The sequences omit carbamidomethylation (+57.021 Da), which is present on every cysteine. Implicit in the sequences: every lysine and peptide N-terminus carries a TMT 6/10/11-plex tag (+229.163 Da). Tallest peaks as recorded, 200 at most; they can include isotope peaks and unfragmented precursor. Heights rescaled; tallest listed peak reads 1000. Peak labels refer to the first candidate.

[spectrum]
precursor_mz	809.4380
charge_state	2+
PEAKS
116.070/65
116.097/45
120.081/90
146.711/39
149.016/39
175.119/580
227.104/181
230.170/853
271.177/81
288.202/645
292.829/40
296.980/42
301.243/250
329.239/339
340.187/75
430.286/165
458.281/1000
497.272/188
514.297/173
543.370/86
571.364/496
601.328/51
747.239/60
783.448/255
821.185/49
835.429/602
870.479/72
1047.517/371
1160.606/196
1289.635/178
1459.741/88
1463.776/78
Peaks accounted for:
y(1)	175.119
y(2)	288.202
y(4)	514.297
y(5)	601.328
y(7)	835.429
y(9)	1047.517
y(10)	1160.606
y(11)	1289.635
b(1)	329.239
b(2)	458.281
b(3)	571.364
b(5)	783.448
b(6)	870.479
y(2)-NH3	271.177
y(4)-NH3	497.272
a(1)	301.243
a(2)	430.286
a(3)	543.370
internal PE	227.104
internal ELP	340.187
imm F	120.081
tag ion	230.170
First choice: VELPDSFSPELR - 0.99
Modifications: only the fixed ones; Elemental formula: C70[13C]4H117N16[15N]O23; Theoretical neutral mass: 1616.8613 Da; Matched intensity: 93%; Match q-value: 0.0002; From protein: Beta-adrenergic receptor kinase 1 (GRK2, P25098); Protein's organism: Homo sapiens; Termini: one end was not made by the enzyme; Order taken from the database: P4-D5, P9-E10

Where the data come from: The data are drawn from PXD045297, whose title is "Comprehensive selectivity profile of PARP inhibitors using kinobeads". The biological material was derived from Homo sapiens. Sample conditions: material: lysate mix of HEK293, K-562, HepG2 cells and placenta; method: kinobeads pull-down, TMT labelled. Proteins were proteolysed with trypsin.